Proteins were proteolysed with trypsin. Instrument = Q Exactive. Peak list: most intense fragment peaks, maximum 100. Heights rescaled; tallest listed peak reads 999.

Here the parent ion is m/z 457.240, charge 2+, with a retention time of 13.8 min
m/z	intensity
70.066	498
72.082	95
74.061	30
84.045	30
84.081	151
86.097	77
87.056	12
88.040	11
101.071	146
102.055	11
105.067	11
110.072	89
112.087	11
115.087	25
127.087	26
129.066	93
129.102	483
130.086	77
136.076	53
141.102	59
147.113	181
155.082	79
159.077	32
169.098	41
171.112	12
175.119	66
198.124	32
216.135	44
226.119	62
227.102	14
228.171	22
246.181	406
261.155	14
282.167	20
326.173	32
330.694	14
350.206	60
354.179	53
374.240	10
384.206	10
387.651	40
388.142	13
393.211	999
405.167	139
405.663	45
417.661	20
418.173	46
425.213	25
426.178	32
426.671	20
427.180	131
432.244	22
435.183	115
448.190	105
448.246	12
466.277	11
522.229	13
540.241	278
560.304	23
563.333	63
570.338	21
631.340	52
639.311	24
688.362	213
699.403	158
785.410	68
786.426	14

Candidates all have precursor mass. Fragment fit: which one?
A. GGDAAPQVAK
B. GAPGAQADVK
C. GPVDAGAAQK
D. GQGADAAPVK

Option: B; peptide: GAPGAQADVK. Matched b and y fragment ions: 1 for A, 11 for B, 3 for C and 2 for D.

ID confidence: firm
Fragment annotation:
immonium P: 70.066
immonium V: 72.082
immonium Q-NH3: 84.045
immonium K-NH3: 84.081
immonium D: 88.040
a2: 101.071
int(PG-CO): 127.087
b2: 129.066
y1-H2O: 129.102
y1-NH3: 130.086
int(AP-CO): 141.102
y1: 147.113
int(PG): 155.082
int(AP): 169.098
a3: 198.124
b3: 226.119
y2-H2O: 228.171
y2: 246.181
b5: 354.179
y8-H2O^2+: 384.206
y8^2+: 393.211
int(PGAQA): 425.213
y4: 432.244
int(PGAQAD): 540.241
y5: 560.304
y6: 631.340
y7: 688.362
y8: 785.410